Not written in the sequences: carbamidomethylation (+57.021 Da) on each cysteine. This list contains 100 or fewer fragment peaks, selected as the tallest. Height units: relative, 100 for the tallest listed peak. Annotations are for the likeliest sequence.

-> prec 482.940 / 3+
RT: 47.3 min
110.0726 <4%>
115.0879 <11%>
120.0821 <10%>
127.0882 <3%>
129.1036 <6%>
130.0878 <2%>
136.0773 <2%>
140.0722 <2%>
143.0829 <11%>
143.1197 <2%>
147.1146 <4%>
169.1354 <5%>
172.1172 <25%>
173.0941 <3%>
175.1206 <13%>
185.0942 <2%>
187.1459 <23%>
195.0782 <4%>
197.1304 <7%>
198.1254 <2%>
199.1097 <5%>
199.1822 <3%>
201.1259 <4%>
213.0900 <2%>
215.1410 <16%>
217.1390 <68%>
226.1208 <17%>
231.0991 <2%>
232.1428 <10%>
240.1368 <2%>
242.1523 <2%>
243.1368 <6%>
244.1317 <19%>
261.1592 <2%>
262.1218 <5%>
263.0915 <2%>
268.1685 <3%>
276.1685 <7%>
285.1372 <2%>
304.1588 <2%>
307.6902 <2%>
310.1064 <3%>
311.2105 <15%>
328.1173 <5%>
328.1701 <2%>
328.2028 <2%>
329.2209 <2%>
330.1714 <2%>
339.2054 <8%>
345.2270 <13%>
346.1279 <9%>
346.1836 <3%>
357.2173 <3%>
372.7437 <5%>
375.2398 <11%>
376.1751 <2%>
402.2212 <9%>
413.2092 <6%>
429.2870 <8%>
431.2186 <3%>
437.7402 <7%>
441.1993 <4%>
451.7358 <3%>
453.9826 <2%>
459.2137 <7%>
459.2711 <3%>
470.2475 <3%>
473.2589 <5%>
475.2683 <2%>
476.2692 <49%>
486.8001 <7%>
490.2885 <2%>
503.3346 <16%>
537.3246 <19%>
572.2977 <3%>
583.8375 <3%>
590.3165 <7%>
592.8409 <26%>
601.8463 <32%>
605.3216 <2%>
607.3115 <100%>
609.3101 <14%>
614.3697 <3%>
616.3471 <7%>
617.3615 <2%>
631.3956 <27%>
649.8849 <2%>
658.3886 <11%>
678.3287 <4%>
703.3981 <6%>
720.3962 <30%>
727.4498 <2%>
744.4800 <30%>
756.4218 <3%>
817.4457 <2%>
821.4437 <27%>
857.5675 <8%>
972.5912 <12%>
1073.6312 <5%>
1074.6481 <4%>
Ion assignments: y1+ (175.1206), a2+ (217.1390), y2+ (276.1685), y5-NH3++ (307.6902), internal KVT-H2O (311.2105), internal ETD-H2O (328.1173), internal KVT (329.2209), internal TDI (330.1714), internal ETD (346.1279), a3+ (346.1836), y6++ (372.7437), y3+ (375.2398), y7++ (429.2870), internal IETD (459.2137), y8++ (486.8001), y4+ (503.3346), y9++ (537.3246), y10-H2O++ (592.8409), y10++ (601.8463), y5-NH3+ (614.3697), y5+ (631.3956), y11++ (658.3886), y6-NH3+ (727.4498), y6+ (744.4800), y7+ (857.5675), y8+ (972.5912)
Rank 1: MIETDILQKVTR, confident
Mods: none
Theoretical neutral mass: 1445.7912 Da
Precursor neutral mass: 1445.798 Da

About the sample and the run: The sample under study is from Homo sapiens. Digestion: trypsin. Dissociation method: HCD.